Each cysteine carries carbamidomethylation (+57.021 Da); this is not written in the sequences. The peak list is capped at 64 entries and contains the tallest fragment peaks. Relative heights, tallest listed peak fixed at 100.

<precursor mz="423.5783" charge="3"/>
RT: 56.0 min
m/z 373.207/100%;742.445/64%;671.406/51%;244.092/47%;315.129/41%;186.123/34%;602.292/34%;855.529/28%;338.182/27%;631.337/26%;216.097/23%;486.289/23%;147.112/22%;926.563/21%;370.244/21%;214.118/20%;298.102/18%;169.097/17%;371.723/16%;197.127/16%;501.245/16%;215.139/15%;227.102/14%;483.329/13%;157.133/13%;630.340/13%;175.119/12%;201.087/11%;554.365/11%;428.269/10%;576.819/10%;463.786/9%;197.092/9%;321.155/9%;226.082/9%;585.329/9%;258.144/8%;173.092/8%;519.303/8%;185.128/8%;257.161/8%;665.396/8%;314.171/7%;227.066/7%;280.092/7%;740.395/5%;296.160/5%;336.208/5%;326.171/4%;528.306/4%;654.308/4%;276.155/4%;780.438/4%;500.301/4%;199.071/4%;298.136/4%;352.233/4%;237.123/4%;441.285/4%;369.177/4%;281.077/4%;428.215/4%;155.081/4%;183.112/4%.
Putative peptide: VNEALAGKLPEK, very strong
Formula: C56H97N15O18
Monoisotopic mass: 1267.7136 Da
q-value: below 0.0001
Order taken from the database: G7-K8
Peak annotations:
147.112: y_1 +K
276.155: y_2 +E
373.207: y_3 +P
486.289: y_4 +L
671.406: y_6 +GK
336.208: y_6++
742.445: y_7 +A
371.723: y_7++
855.529: y_8 +L
428.269: y_8++
926.563: y_9 +A
463.786: y_9++
528.306: y_10++ +E
585.329: y_11++ +N
214.118: b_2 +VN
258.144: y_2-H2O
519.303: y_10-H2O++
576.819: y_11-NH3++
197.092: b_2-NH3
186.123: a_2
157.133: internal-AL-CO
173.092: internal-EA-CO
185.128: internal-AL
201.087: internal-EA
216.097: internal-NE-CO
226.082: internal-NE-H2O
227.102: internal-PE
244.092: internal-NE
257.161: internal-AGK
296.160: internal-EAL-H2O
314.171: internal-EAL
315.129: internal-NEA
370.244: internal-LAGK
428.215: internal-NEAL

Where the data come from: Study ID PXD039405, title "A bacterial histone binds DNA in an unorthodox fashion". Sample details: organism: Bdellovibrio bacteriovorus; material: cells; extract: whole cell extract; method: Q Exactive, HCD, 120 min gradient. Digestion enzyme: trypsin. Ion dissociation was performed by HCD.